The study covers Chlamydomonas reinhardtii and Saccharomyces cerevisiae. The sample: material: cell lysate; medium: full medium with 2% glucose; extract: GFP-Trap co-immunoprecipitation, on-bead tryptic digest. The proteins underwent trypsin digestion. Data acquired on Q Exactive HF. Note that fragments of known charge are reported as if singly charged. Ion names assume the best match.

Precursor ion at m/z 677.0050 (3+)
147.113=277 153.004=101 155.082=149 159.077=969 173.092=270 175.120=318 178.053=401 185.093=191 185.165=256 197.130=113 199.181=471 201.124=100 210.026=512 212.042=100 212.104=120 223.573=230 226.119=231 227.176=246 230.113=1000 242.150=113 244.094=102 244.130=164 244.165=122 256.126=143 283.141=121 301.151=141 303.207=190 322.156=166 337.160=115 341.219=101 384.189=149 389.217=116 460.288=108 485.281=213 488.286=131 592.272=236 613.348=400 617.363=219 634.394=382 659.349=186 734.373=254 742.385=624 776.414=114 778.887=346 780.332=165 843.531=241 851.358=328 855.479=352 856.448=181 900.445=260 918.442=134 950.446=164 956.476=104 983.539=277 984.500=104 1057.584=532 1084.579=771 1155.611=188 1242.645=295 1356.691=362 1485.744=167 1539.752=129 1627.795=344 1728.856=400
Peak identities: y1 147.113, y4 613.348, y5 742.385, y6 855.479, y7 983.539, y8 1084.579, y9 1155.611, y10 1242.645, y11 1356.691, y12 1485.744, y13(2+) 778.887, y14 1627.795, y15 1728.856, y16(2+) 900.445, b2 159.077, b3 230.113, b4 301.151, y12-H2O(2+) 734.373, y13-NH3 1539.752, b3-H2O 212.104, b4-H2O 283.141, b5-H2O 384.189, internal-AT-H2O 155.082, internal-AT 173.092, internal-AAT-H2O 226.119, internal-QL 242.150, internal-EN 244.094, internal-AAT 244.130
Top candidate: TGAATAAENSATQLEFYRK
Assignment confidence: 0.99
Could also be: none
Modified residues: none
Formula: C87H137N25O31
Calculated monoisotopic mass: 2027.9912 Da
Precursor mass error: +1.0 ppm
Bond coverage: 15 of 18
Organism: Saccharomyces cerevisiae
Measured neutral mass: 2027.993 Da
Order not shown by the fragments: T1-G2, F16-R18